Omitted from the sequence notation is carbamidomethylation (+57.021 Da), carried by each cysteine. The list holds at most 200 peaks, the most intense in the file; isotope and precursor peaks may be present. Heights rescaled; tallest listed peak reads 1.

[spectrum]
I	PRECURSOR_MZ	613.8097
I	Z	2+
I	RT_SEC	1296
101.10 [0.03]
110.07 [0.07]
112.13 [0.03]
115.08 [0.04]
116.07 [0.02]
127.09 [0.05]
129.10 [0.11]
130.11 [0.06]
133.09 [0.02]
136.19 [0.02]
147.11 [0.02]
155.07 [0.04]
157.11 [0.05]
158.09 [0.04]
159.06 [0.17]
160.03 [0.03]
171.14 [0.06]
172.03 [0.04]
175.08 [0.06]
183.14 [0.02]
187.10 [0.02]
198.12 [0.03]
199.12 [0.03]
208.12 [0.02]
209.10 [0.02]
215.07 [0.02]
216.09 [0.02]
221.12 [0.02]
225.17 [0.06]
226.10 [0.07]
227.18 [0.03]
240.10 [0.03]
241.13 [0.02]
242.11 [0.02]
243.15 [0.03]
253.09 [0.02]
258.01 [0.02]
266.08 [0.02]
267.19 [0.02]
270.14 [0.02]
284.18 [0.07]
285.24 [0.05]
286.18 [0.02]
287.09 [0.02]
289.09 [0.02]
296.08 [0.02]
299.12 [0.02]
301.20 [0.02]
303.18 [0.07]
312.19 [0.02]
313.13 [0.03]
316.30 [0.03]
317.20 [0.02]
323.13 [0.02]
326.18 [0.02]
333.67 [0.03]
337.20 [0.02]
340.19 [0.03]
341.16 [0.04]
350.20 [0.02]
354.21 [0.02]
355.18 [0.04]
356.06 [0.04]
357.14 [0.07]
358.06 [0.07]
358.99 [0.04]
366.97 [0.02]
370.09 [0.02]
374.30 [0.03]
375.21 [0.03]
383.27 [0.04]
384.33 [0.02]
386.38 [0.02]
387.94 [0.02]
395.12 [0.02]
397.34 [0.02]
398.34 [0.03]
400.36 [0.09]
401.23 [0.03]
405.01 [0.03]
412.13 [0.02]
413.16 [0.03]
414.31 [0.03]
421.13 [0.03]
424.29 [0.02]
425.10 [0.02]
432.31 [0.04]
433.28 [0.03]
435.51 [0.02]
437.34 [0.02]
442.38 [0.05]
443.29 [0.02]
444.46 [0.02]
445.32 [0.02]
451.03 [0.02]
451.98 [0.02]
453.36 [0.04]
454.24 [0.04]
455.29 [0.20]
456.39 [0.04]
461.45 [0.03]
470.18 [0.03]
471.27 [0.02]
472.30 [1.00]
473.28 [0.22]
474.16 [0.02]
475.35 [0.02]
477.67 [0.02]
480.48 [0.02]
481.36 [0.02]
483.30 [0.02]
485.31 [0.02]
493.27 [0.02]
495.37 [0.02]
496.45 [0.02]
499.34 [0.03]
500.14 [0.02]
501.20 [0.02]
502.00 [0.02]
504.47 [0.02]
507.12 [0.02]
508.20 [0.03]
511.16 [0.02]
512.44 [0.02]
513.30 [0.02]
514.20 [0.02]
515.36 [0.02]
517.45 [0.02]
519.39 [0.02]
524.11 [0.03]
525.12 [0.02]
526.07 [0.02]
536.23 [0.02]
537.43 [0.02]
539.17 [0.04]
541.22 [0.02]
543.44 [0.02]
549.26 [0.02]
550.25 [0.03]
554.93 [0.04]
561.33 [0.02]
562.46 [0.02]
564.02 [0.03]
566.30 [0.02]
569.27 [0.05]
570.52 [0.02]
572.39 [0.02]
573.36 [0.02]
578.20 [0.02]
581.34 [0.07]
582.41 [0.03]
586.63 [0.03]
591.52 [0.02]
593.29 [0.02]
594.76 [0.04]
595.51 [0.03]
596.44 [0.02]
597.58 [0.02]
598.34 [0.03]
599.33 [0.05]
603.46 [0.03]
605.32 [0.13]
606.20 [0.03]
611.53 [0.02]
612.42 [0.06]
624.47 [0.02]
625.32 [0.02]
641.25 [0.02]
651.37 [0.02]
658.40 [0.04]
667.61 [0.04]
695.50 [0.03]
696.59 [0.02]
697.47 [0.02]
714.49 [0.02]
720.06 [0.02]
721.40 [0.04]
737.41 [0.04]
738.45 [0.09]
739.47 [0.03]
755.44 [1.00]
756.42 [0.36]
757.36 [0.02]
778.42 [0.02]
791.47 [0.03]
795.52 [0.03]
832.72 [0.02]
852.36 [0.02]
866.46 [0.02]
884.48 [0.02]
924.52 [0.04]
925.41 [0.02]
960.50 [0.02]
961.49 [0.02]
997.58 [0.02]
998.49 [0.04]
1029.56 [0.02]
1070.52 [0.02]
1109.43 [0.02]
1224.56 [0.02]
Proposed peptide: RLSDPPEEAGR (near certain, 99%)
Chemical formula: C50H83N17O19
Monoisotopic mass: 1225.6051 Da
Precursor error: -0.2 ppm
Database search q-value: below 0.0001
Protein match: COX assembly mitochondrial protein 2 homolog (Cmc2, Q8K199)
Residues: 69-79
Organism: Mus musculus
Neutral mass: 1225.605 Da
Assignments: a_1 at 129.10, y_1-H2O at 157.11, y_1 at 175.08, y_2-NH3 at 215.07, b_2 at 270.14, y_3 at 303.18, b_3-NH3 at 340.19, b_3 at 357.14, b_4-NH3 at 455.29, b_4-NH3 iso1 at 456.39, b_4 at 472.30, b_4 iso1 at 473.28, b_5 at 569.27, y_7-NH3 at 738.45, y_7-NH3 iso1 at 739.47, y_7 at 755.44, y_7 iso1 at 756.42, b_8 at 924.52, b_8 iso1 at 925.41, y_10 at 1070.52

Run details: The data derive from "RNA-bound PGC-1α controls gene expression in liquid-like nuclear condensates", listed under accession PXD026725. Organism: Mus musculus. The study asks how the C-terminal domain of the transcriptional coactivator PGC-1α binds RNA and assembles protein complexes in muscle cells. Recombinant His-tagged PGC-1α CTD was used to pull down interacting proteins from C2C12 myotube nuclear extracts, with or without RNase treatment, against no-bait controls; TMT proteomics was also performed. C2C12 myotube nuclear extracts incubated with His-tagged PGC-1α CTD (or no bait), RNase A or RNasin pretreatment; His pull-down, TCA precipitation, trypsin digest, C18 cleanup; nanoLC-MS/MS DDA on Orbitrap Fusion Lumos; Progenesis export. Peptides were generated by digestion with trypsin. MS2 resolution: low (0.5 m/z tolerance).